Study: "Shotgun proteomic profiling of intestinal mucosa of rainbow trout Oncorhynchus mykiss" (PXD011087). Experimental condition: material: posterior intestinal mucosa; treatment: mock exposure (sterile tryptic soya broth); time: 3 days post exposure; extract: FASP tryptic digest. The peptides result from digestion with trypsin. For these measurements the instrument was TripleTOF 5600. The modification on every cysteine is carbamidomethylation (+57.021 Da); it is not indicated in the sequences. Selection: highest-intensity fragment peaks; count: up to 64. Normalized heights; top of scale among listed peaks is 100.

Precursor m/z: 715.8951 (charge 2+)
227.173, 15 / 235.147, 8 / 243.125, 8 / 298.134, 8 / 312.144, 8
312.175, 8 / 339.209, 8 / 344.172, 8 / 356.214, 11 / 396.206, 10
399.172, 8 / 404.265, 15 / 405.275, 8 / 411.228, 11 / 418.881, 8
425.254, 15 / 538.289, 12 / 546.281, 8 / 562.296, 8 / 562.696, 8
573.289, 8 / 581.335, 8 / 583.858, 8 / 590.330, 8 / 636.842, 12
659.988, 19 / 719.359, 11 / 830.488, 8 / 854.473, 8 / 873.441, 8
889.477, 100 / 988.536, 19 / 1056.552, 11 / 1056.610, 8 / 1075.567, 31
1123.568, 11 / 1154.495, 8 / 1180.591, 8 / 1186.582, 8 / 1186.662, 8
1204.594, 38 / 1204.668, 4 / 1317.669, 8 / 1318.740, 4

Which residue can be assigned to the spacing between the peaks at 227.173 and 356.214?
Delta = 129.041; match: glutamate (E) (residue mass 129.043).

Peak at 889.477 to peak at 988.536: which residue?
Between the peaks lies a gap of 99.059, matching valine (V), for which the residue mass is 99.068.

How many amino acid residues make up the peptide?
13 amino acid residues.

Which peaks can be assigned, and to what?
404.265 y3, 590.330 y5, 719.359 y6, 889.477 y8, 988.536 y9, 1075.567 y10, 538.289 y10 2+, 1204.594 y11, 1317.669 y12, 227.173 b2, 356.214 b3, 573.289 y5-NH3, 1186.582 y11-H2O, 581.335 b6-H2O

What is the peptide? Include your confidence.
ILESVGIEADKTR (0.99)

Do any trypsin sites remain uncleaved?
n = 1; after K11.

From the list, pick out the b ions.
b2 and b3.

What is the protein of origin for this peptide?
Large ribosomal subunit protein P2 (A0A8C7T7U0), residues 131 to 143; it is shared, with other genes numbering 2.

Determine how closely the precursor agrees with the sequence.
The m/z should be 715.8961 in theory, so the error is -1.4 ppm.